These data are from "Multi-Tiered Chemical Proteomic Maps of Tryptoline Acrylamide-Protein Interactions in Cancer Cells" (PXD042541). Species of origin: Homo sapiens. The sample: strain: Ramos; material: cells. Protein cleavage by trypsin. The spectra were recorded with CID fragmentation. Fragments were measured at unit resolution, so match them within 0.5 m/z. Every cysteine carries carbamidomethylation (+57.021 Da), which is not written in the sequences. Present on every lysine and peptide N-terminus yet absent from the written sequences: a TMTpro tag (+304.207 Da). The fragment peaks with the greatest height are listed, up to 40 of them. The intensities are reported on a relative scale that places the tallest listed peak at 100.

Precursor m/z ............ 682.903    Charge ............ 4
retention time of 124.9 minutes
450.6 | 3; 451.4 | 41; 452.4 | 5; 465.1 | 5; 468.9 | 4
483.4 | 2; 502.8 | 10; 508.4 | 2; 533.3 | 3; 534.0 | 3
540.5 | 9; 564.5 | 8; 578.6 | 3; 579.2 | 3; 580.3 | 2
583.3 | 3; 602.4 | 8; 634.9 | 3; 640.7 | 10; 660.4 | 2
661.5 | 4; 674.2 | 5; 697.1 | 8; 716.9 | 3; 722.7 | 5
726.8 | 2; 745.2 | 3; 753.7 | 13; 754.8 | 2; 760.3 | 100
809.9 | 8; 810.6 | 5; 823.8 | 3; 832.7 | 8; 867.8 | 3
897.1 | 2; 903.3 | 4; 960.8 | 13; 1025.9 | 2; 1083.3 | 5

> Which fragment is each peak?
451.4 = y1 +K, 564.5 = y2 +I, 533.3 = b2 +DL, 640.7 = b6²⁺, 697.1 = b7²⁺ +L, 753.7 = b8²⁺ +L, 867.8 = b10²⁺ +LD, 903.3 = b11²⁺ +A, 960.8 = b12²⁺ +D, 1083.3 = b14²⁺ +MN, 661.5 = y3-NH3, 452.4 = y1+i

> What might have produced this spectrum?
DLKAENLLLDADMNIK (99%)

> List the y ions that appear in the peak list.
y1 and y2.

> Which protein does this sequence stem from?
Serine/threonine-protein kinase MARK2 (MARK2, Q7KZI7), residues 175 to 190; it is shared, with other genes numbering 1.

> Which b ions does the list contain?
b2, b6, b7, b8, b10, b11, b12 and b14.

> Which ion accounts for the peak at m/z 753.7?
The m/z 753.7 peak is b8²⁺, meaning the first 8 residues (DLKAENLL), charge 2+.